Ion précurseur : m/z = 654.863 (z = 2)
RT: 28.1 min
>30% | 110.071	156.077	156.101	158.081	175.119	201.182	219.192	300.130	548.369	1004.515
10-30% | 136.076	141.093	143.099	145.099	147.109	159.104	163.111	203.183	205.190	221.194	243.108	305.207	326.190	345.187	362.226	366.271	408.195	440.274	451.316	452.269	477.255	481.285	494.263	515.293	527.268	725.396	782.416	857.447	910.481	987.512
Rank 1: (itraq8)-FVQDTPAAR
Estimated confidence: tentative, 60%
Observed mass: 1307.711 Da
Peak identities: 175.119 (y(1)), 515.293 (y(5)), 857.447 (y(8))

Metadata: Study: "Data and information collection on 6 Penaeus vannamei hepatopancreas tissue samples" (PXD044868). Sample: Penaeus vannamei. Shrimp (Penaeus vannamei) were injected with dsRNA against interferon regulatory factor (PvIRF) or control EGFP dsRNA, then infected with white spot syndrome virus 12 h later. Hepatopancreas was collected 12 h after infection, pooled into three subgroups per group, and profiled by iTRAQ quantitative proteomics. The sample: material: hepatopancreas; treatment: white spot syndrome virus infection; time: 12 h post infection. Peptides were produced with trypsin as the protease. Mass spectrometer used: Q Exactive HF.